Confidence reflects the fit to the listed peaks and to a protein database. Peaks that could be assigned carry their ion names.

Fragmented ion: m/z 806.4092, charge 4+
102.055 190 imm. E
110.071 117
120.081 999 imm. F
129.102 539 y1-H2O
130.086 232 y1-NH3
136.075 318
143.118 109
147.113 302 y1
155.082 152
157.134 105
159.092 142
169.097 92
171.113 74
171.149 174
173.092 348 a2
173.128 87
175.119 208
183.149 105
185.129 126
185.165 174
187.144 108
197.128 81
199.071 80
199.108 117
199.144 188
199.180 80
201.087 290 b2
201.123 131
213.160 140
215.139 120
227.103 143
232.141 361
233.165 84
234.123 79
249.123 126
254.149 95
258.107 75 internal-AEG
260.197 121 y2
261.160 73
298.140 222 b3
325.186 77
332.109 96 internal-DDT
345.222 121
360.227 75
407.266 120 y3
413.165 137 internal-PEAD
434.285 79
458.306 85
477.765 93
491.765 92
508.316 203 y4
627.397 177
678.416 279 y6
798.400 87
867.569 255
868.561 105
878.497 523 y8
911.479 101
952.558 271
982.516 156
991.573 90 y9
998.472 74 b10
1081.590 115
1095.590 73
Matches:
- AEPEADKGTVLALTENNFDDTIAEGITFIK (0.90)
Elemental formula: C142H224N34O51
Precursor error: +3.0 ppm
Explained intensity: 45%
Backbone bonds with an ion: 10 of 29
Protein: Thioredoxin domain-containing protein 5 (TXNDC5, Q8NBS9)
Residues: 315-344
Taxon: Homo sapiens
Order taken from the database: A1-E2, E4-V10, L11-T21, A23-E24, G25-I26

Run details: The sample was obtained from Homo sapiens. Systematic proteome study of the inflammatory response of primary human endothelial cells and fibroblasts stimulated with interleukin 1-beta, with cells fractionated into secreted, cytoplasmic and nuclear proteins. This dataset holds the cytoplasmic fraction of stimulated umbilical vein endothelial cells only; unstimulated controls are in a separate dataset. The sample: strain: HUVEC (primary human umbilical vein endothelial cells); material: endothelial cells; treatment: interleukin 1-beta; extract: cytoplasmic fraction; method: Q Exactive, data-dependent acquisition, label-free. The spectra were recorded with HCD fragmentation.